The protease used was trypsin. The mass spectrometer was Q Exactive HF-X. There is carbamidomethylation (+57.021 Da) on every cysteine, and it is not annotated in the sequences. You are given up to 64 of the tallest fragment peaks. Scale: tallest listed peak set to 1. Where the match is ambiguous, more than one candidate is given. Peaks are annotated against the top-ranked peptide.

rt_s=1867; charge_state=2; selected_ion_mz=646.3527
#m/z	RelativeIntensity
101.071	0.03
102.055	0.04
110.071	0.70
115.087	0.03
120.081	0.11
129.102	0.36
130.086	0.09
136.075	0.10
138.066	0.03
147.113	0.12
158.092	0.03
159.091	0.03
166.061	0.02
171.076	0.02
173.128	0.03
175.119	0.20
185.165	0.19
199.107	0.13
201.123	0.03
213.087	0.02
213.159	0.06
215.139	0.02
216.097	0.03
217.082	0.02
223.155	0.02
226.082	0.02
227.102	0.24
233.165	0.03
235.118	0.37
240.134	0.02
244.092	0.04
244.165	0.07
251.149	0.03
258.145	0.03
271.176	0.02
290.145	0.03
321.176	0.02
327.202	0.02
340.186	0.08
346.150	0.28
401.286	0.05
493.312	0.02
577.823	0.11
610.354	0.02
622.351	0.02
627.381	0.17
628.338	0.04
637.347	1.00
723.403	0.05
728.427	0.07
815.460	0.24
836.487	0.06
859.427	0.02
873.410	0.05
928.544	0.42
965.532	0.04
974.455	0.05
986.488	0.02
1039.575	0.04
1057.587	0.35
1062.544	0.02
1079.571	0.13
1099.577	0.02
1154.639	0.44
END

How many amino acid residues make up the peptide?
It has 11 residues.

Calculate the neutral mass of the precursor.
Neutral mass = 2 × (m/z − 1.00728) = 1290.691 Da.

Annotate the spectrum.
175.119 is y1+ +R | 401.286 is y3+ +LL | 627.381 is y5+ +PE | 728.427 is y6+ +T | 815.460 is y7+ +S | 928.544 is y8+ +L | 1057.587 is y9+ +E | 1154.639 is y10+ +P | 577.823 is y10++ | 235.118 is b2+ +HP | 158.092 is y1-NH3+ | 271.176 is y2-NH3+ | 610.354 is y5-NH3+ | 1039.575 is y9-H2O+ | 346.150 is b3-H2O+ | 873.410 is b8-H2O+ | 986.488 is b9-H2O+ | 1099.577 is b10-H2O+ | 637.347 is precursor-H2O++ | 173.128 is internal LS-CO | 199.107 is internal TP | 201.123 is internal LS | 227.102 is internal PE | 340.186 is internal PEL | 102.055 is imm E | 110.071 is imm H

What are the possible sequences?
HPELSTPELLR
Certainty: confident
Other possibilities: none in contention

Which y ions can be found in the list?
y1, y3, y5, y6, y7, y8, y9 and y10.

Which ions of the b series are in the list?
b2.